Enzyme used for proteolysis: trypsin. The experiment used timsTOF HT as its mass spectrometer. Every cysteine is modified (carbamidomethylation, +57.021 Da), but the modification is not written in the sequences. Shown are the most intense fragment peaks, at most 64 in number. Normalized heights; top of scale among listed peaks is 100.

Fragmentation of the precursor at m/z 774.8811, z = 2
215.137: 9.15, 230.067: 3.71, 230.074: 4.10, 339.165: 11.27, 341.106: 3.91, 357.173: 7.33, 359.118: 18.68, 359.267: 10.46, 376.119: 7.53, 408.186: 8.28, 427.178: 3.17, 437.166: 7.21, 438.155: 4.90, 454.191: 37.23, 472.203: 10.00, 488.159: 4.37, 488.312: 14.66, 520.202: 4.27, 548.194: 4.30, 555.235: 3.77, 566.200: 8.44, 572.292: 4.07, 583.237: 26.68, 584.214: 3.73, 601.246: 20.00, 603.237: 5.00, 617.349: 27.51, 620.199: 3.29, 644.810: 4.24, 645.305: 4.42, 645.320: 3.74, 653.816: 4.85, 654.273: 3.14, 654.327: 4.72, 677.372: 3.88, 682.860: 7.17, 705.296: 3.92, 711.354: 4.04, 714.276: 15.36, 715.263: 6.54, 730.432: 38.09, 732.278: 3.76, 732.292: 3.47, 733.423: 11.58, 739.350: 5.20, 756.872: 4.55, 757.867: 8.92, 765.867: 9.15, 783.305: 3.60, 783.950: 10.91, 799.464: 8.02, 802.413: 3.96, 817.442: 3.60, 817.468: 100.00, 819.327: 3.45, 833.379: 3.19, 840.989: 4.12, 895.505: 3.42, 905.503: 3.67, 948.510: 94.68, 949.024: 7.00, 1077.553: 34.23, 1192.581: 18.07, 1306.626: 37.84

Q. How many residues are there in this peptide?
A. It contains 13 residues.

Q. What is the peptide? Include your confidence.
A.
1) ELNDEMSLEELVK - 0.99

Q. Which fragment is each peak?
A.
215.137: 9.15 a2, 230.067: 3.71 unassigned, 230.074: 4.10 unassigned, 339.165: 11.27 b3-H2O, 341.106: 3.91 unassigned, 357.173: 7.33 b3, 359.118: 18.68 unassigned, 359.267: 10.46 y3, 376.119: 7.53 int. DEM, 408.186: 8.28 unassigned, 427.178: 3.17 unassigned, 437.166: 7.21 unassigned, 438.155: 4.90 unassigned, 454.191: 37.23 b4-H2O, 472.203: 10.00 b4, 488.159: 4.37 unassigned, 488.312: 14.66 y4, 520.202: 4.27 unassigned, 548.194: 4.30 unassigned, 555.235: 3.77 unassigned, 566.200: 8.44 unassigned, 572.292: 4.07 unassigned, 583.237: 26.68 b5-H2O, 584.214: 3.73 b5-NH3, 601.246: 20.00 b5, 603.237: 5.00 unassigned, 617.349: 27.51 y5, 620.199: 3.29 unassigned, 644.810: 4.24 y11-H2O^2, 645.305: 4.42 y11-NH3^2, 645.320: 3.74 unassigned, 653.816: 4.85 y11^2, 654.273: 3.14 unassigned, 654.327: 4.72 unassigned, 677.372: 3.88 unassigned, 682.860: 7.17 unassigned, 705.296: 3.92 unassigned, 711.354: 4.04 unassigned, 714.276: 15.36 b6-H2O, 715.263: 6.54 b6-NH3, 730.432: 38.09 y6, 732.278: 3.76 unassigned, 732.292: 3.47 b6, 733.423: 11.58 unassigned, 739.350: 5.20 unassigned, 756.872: 4.55 unassigned, 757.867: 8.92 unassigned, 765.867: 9.15 prec-H2O^2, 783.305: 3.60 unassigned, 783.950: 10.91 unassigned, 799.464: 8.02 y7-H2O, 802.413: 3.96 unassigned, 817.442: 3.60 unassigned, 817.468: 100.00 y7, 819.327: 3.45 b7, 833.379: 3.19 unassigned, 840.989: 4.12 unassigned, 895.505: 3.42 unassigned, 905.503: 3.67 unassigned, 948.510: 94.68 y8, 949.024: 7.00 unassigned, 1077.553: 34.23 y9, 1192.581: 18.07 y10, 1306.626: 37.84 y11

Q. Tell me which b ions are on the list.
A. b3, b4, b5, b6 and b7.

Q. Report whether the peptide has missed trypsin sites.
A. The peptide contains none.

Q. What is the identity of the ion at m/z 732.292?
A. Assignment for m/z 732.292: b6, i.e. the first 6 residues (ELNDEM), charge 1+.

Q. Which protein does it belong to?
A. Proteasome subunit alpha (NEF87_003031, A0ABY6HTK3), residues 181 to 193.